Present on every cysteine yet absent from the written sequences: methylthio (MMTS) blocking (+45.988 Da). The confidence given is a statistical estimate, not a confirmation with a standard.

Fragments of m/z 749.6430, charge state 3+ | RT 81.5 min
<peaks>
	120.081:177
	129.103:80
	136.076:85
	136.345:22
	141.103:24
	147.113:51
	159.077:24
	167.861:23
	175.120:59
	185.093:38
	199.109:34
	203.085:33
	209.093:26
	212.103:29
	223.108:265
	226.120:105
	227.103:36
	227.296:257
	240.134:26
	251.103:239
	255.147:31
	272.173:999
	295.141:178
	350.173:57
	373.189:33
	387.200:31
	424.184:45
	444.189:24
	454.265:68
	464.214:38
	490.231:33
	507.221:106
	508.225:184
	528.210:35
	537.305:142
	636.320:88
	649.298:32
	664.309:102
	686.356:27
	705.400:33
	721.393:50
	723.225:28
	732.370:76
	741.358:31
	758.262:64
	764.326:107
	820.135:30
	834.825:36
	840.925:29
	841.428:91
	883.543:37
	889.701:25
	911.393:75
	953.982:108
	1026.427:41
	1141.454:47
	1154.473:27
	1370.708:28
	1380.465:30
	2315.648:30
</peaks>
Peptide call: SYVSAAPSNNDDDFDDFDPR
Confidence: 0.99
PTMs: none | Theoretical neutral mass: 2245.9036 Da | Mass error: +1.6 ppm | Cleavages seen: 11 of 19 | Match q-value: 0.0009 | Measured neutral mass: 2245.907 Da | Order not shown by the fragments: S1-Y2, S4-A6, P7-D11, D16-F17
What each peak is:
175.120,y1
272.173,y2
387.200,y3
649.298,y5
764.326,y6
911.393,y7
1026.427,y8
1141.454,y9
834.825,y14 2+
251.103,b2
350.173,b3
255.147,y2-NH3
490.231,b5-H2O
223.108,a2
159.077,internal-SA
185.093,internal-PS
240.134,internal-AAP
528.210,internal-PSNND
120.081,immonium F
136.076,immonium Y

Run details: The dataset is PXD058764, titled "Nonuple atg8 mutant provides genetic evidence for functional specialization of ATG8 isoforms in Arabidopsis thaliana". The sample was sourced from Arabidopsis thaliana. Experimental condition: strain: Col-0; material: seedlings, 7-day-old; extract: streptavidin pull-down of biotinylated proteins, on-bead trypsin digest. Cleaved with trypsin. The measurements used Orbitrap Exploris 480 as the mass spectrometer and HCD for fragmentation.